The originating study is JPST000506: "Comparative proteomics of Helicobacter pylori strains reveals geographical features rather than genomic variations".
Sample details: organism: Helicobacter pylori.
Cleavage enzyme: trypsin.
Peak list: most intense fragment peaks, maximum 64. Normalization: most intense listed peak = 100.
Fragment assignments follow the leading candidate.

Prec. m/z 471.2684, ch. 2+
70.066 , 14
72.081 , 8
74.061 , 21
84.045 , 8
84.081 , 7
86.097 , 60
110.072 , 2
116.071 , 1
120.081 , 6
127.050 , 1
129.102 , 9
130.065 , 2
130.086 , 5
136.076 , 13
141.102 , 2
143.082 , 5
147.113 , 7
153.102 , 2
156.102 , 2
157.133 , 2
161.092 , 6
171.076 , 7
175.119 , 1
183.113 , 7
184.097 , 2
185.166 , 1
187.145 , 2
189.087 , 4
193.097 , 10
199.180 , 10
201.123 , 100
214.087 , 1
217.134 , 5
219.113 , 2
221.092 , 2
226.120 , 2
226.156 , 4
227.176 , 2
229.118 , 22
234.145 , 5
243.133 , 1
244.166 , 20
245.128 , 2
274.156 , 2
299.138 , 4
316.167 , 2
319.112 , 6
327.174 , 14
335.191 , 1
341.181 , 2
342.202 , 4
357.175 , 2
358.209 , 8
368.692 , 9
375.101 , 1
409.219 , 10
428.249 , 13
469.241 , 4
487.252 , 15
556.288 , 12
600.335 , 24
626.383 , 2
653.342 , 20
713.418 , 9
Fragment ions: y1 +K 147.113 | y2 +P 244.166 | y3 +N 358.209 | y4 +E 487.252 | y5 +L 600.335 | y6 +L 713.418 | b2 +DL 229.118 | b3 +L 342.202 | y1-H2O 129.102 | y1-NH3 130.086 | y2-H2O 226.156 | y3-NH3 341.181 | y4-H2O 469.241 | a2 201.123 | internal LL-CO 199.180 | internal LL 227.176 | internal LE 243.133 | internal LEN 357.175 | imm P 70.066 | imm E-H2O 84.045 | imm K-NH3 84.081 | imm L/I 86.097
Call: DLLLENPK (99%)
Modifications: none; Formula: C42H72N10O14; Calculated monoisotopic mass: 940.5229 Da; Mass error: -0.7 ppm; Intensity explained: 61%; Protein: 1-deoxy-D-xylulose 5-phosphate reductoisomerase (dxr, P56139); Organism: Helicobacter pylori; Neutral mass: 940.522 Da; Order not fixed by the main ion series: D1-L2